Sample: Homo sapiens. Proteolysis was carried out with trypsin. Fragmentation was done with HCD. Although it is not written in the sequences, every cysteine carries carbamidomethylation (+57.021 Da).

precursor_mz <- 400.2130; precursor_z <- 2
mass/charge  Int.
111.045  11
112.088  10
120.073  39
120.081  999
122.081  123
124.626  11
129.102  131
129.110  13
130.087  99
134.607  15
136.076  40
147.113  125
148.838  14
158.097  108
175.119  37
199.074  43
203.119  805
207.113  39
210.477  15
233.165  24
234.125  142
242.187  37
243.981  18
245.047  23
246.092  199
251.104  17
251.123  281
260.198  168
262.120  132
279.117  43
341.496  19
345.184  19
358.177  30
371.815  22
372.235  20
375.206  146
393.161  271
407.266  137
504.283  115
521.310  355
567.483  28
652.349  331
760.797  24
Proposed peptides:
1) FMNFLK [0.50]
2) FMNFIK [0.50]
Leucine and isoleucine cannot be told apart here.
Precursor neutral mass: 798.411 Da
Peak annotations (best match): 147.113 is y1 | 260.198 is y2 | 407.266 is y3 | 521.310 is y4 | 652.349 is y5 | 279.117 is b2 | 393.161 is b3 | 129.102 is y1-H2O | 130.087 is y1-NH3 | 242.187 is y2-H2O | 504.283 is y4-NH3 | 251.123 is a2 | 234.125 is int. NF-CO | 246.092 is int. MN | 262.120 is int. NF | 375.206 is int. NFL | 120.081 is imm F